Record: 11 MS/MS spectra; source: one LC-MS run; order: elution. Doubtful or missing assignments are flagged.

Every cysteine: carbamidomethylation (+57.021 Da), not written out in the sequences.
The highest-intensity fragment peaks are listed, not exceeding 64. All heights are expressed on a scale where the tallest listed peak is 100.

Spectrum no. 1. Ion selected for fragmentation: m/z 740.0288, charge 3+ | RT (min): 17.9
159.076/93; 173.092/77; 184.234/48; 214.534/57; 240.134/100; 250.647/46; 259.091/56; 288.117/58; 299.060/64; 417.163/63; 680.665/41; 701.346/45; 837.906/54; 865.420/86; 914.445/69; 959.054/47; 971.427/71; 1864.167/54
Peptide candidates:
  SAEEKPAEEKATEEKAVETAA 0.90
Mods: none
Calculated mass: 2217.0649 Da
Taxon: Aspergillus brasiliensis
Fragment ions: {"b2": 159.076, "b9": 971.427, "b17^2": 914.445, "b4": 417.163, "b3": 288.117}

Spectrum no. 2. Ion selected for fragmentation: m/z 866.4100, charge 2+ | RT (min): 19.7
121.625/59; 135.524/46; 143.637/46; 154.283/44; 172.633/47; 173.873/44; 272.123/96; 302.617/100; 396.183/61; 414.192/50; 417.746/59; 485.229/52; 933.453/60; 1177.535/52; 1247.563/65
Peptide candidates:
  AAEAAAAGADAGSNVEASAK 0.60
Fragment ions: {"b3": 272.123, "y14": 1247.563, "b5-H2O": 396.183, "y10": 933.453, "b6": 485.229, "b5": 414.192}

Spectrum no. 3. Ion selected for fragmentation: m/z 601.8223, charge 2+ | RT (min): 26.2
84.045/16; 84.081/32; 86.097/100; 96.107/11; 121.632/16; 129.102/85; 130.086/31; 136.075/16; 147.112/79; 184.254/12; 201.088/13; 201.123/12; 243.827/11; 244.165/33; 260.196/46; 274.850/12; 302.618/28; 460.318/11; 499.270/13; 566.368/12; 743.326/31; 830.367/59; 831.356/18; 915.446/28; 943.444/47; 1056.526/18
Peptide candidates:
  NLRDEDSILK 0.99
Mods: none
Calculated mass: 1201.6303 Da
Taxon: Aspergillus brasiliensis
Fragment ions: {"Imm-L/I": 86.097, "y1-H2O": 129.102, "y1": 147.112, "b7": 830.367, "b8": 943.444, "y2": 260.196, "Imm-K-NH3": 84.081, "y1-NH3": 130.086, "b6": 743.326, "a8": 915.446, "b9": 1056.526, "Imm-E-H2O": 84.045, "b4": 499.270, "internal-SI": 201.123, "y4": 460.318}

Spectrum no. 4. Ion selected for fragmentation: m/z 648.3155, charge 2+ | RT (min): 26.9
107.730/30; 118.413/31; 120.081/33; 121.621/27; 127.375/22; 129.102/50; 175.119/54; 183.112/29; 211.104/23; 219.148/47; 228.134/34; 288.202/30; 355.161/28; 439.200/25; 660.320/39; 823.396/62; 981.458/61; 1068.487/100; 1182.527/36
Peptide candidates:
  LNSGTYENEIR 0.99
Mods: none
Calculated mass: 1294.6153 Da
Taxon: Aspergillus brasiliensis
Fragment ions: {"y9": 1068.487, "y6": 823.396, "y8": 981.458, "y1": 175.119, "y5": 660.320, "y10": 1182.527, "b2": 228.134, "y2": 288.202, "b4-NH3": 355.161, "b2-NH3": 211.104}

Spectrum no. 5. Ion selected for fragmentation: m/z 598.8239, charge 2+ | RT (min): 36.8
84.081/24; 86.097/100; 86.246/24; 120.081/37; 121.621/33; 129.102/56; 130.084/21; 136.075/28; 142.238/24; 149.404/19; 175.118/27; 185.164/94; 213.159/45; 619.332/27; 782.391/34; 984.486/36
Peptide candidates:
  VLTTYEETLK 0.90
Mods: none
Calculated mass: 1195.6336 Da
Taxon: Aspergillus brasiliensis
Fragment ions: {"Imm-L/I": 86.097, "a2": 185.164, "y1-H2O": 129.102, "b2": 213.159, "y8": 984.486, "y6": 782.391, "Imm-Y": 136.075, "y5": 619.332, "Imm-K-NH3": 84.081, "y1-NH3": 130.084}

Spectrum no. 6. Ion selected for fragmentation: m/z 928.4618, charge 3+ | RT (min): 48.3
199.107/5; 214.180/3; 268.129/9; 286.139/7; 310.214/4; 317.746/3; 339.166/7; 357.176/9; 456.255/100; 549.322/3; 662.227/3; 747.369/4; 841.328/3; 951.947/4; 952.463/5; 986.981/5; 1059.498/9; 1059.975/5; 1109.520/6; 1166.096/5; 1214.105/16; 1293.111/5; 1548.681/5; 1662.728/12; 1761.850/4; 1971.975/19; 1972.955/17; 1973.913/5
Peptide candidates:
  PTSAPLVNTANGASANDNITRFDPPSR 0.60
Fragment ions: {"y4": 456.255, "y23^2": 1214.105, "y20^2": 1059.498, "b3-H2O": 268.129, "b4": 357.176, "b3": 286.139, "b4-H2O": 339.166, "b2": 199.107, "y18^2": 951.947}

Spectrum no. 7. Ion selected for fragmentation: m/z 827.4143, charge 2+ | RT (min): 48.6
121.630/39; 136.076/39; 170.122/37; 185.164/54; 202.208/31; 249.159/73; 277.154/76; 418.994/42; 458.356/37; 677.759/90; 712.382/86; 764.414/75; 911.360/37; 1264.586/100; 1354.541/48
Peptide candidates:
  IYIGGEQEAFTAQAR 0.60
Fragment ions: {"y12": 1264.586, "b2": 277.154, "y7": 764.414, "a2": 249.159, "Imm-Y": 136.076}

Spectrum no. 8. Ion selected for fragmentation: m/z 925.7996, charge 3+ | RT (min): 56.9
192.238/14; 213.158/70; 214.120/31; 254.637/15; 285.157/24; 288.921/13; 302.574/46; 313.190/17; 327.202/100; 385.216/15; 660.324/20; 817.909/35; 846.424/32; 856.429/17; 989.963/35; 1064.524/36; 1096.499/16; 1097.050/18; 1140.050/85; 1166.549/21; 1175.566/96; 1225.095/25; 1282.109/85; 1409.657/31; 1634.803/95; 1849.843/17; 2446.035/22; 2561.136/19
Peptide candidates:
  IVNVASNVEGSAPKDTEFASVEELNR 0.90
Mods: none
Calculated mass: 2774.3723 Da
Taxon: Aspergillus brasiliensis
Fragment ions: {"b3": 327.202, "y22^2": 1175.566, "y14": 1634.803, "y24^2": 1282.109, "y21^2": 1140.050, "b2": 213.158, "y9": 1064.524, "y18^2": 989.963, "y14^2": 817.909, "y7": 846.424, "y12": 1409.657, "internal-VN": 214.120, "y23^2": 1225.095, "internal-NVA": 285.157, "y22-H2O^2": 1166.549, "y5": 660.324, "b17^2": 856.429, "y3-NH3": 385.216}

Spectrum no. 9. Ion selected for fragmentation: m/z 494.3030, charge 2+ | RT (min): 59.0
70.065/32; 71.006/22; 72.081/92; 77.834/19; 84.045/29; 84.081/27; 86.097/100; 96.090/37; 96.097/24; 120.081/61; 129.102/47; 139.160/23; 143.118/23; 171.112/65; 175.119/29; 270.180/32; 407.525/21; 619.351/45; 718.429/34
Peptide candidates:
  VAVVFSLPR 0.98
Mods: none
Calculated mass: 986.5913 Da
Taxon: Aspergillus brasiliensis
Fragment ions: {"Imm-L/I": 86.097, "Imm-V": 72.081, "b2": 171.112, "Imm-F": 120.081, "y5": 619.351, "y6": 718.429, "Imm-P": 70.065, "b3": 270.180, "y1": 175.119, "a2": 143.118}

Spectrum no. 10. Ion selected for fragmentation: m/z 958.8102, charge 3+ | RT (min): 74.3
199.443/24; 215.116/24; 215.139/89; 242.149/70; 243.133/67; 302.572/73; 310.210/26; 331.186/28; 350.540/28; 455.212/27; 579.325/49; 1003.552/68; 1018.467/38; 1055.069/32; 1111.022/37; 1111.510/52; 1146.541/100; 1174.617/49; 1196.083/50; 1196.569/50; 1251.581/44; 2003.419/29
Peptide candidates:
  EIIQVASVDYEAGTSHGNPVIDYLQR 0.90
Mods: none
Calculated mass: 2873.4196 Da
Taxon: Aspergillus brasiliensis
Fragment ions: {"y21^2": 1146.541, "a2": 215.139, "internal-IQ": 242.149, "y8": 1003.552, "b2": 243.133, "y22^2": 1196.083, "y4": 579.325, "y10": 1174.617, "y23-NH3^2": 1251.581, "y20^2": 1111.022, "internal-PVI": 310.210}

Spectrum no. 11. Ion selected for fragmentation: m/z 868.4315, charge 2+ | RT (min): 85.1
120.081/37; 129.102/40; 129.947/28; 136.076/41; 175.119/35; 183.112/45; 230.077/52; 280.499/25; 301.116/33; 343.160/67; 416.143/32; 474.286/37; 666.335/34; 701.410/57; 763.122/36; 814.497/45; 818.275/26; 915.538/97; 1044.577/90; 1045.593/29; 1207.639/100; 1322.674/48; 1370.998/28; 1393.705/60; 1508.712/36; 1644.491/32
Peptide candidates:
  INDADYETLLNWIR 0.90
Mods: none
Calculated mass: 1734.8577 Da
Taxon: Aspergillus brasiliensis
Fragment ions: {"y9": 1207.639, "y7": 915.538, "y8": 1044.577, "b3": 343.160, "y11": 1393.705, "y5": 701.410, "internal-ND": 230.077, "y10": 1322.674, "y6": 814.497, "Imm-Y": 136.076, "y3": 474.286, "y12": 1508.712, "y1": 175.119, "internal-NDA": 301.116, "internal-NDAD": 416.143}

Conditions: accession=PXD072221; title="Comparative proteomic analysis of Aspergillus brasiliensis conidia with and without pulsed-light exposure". The sample originates from Aspergillus brasiliensis CBS 101740. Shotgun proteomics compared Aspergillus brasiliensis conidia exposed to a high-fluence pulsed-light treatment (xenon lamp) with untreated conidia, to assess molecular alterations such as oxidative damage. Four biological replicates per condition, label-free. Conditions of this sample: strain: CBS 101740; material: conidia; treatment: untreated control; dose: 0 J/cm2. Protease used: trypsin. The measurements were made on Q Exactive HF.